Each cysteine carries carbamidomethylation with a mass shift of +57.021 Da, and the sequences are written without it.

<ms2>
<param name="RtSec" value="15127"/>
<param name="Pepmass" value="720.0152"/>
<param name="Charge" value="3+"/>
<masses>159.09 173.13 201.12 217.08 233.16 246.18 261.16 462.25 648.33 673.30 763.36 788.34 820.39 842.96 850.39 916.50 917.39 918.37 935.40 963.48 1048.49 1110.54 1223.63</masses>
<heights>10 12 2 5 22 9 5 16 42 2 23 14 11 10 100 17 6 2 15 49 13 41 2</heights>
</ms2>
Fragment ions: 159.09 (imm W) | 173.13 (int(LS-CO)) | 201.12 (int(LS)) | 217.08 (int(SE)) | 233.16 (int(FL-CO)) | 246.18 (y2) | 261.16 (int(FL)) | 462.25 (y4) | 648.33 (y5) | 673.30 (b7) | 763.36 (y6) | 788.34 (b8) | 850.39 (y7) | 917.39 (b9-H2O) | 918.37 (b9-NH3) | 935.40 (b9) | 963.48 (y8) | 1048.49 (b10) | 1110.54 (y9) | 1223.63 (y10)
Top hit: AASESNLDFLFLSDWSEVK
Confidence: very strong, 99%
Mods: none; Chemical formula: C98H144N22O33; Calculated mass: 2157.0266 Da; Explained intensity: 91%; Bond coverage: 10 of 18; Precursor neutral mass: 2157.024 Da

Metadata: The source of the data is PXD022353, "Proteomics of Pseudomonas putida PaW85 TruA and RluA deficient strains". The material is from Pseudomonas putida KT2440. The sample was digested using trypsin. Spectra from LTQ Orbitrap XL.